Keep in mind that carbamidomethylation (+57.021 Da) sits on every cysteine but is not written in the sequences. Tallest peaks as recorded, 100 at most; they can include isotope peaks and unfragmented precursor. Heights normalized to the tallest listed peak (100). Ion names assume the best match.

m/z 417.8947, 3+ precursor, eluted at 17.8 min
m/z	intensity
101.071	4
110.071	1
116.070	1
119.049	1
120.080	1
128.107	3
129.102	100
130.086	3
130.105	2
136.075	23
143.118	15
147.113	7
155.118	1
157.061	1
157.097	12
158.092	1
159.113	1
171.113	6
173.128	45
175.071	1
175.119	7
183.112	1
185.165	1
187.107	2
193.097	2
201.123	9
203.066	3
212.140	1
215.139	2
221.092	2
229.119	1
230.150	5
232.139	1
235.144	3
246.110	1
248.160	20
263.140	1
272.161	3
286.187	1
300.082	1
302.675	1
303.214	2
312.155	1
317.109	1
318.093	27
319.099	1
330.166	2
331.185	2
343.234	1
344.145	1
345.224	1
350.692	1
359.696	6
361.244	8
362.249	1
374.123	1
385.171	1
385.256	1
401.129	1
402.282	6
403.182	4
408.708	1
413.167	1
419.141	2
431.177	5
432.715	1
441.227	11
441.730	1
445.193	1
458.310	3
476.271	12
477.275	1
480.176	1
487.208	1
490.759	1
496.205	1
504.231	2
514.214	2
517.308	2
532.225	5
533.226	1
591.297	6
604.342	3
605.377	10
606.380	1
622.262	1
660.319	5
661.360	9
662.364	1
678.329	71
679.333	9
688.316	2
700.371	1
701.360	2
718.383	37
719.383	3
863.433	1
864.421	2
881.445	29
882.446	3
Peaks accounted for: 136.075: imm Y; 158.092: y1-NH3; 173.128: a2; 175.119: y1; 183.112: b2-H2O; 201.123: b2; 272.161: b3; 286.187: y2-NH3; 302.675: y5 2+; 303.214: y2; 317.109: int. GGSD; 331.185: y6 2+; 350.692: y7-H2O 2+; 359.696: y7 2+; 385.256: y3-NH3; 402.282: y3; 432.715: y8-NH3 2+; 441.227: y8 2+; 441.730: y8 2+ isotope; 490.759: y9 2+; 517.308: y4; 604.342: y5; 661.360: y6; 662.364: y6 isotope; 700.371: y7-H2O; 701.360: y7-NH3; 718.383: y7; 719.383: y7 isotope; 863.433: y8-H2O; 864.421: y8-NH3; 881.445: y8; 882.446: y8 isotope
Matches:
1) TVAVYGGSDVKR	high, 99%
Modified residues: none
Formula: C54H90N16O18
Calculated mass: 1250.6619 Da
Precursor mass error: +0.3 ppm
Measured neutral mass: 1250.662 Da
Further peaks fit a co-eluting peptide: GVSDDLTK (2+), giving 147.113: y1; 157.097: b2; 248.160: y2; 361.244: y3; 476.271: y4; 591.297: y5; 678.329: y6; 688.316: b7

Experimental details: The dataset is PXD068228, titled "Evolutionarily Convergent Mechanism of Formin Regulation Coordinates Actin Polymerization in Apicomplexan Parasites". The sample originates from Toxoplasma gondii ME49. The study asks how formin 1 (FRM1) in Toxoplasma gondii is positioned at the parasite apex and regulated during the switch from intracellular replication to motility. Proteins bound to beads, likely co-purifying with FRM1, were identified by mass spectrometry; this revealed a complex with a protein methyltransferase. Conditions of this sample: strain: ME49; extract: in-gel tryptic digest. Digestion: trypsin. The instrument in this experiment was Orbitrap Eclipse.